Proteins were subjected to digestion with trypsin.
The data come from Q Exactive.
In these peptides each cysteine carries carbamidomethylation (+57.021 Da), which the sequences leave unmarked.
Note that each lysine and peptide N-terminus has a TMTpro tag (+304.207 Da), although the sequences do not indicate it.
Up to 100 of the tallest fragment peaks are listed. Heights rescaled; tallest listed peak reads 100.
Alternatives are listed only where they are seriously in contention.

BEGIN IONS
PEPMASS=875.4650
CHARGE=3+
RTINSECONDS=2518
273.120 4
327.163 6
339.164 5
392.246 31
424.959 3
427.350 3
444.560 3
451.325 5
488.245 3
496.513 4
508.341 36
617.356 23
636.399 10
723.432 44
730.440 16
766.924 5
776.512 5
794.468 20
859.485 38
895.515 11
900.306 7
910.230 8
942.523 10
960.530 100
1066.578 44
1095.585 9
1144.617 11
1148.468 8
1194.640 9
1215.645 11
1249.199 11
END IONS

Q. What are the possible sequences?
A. SPGALETPSAAGSQGNTASQGK
Match confidence: almost certain

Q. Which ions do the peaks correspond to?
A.
mz,ion
960.530,b7
1066.578,y8
723.432,y4
859.485,b6
508.341,y2
392.246,b1
617.356,b4
794.468,y5
730.440,b5
1215.645,b10
895.515,y6
1144.617,b9
636.399,y3
942.523,b7-H2O
1194.640,y9
273.120,internal GSQ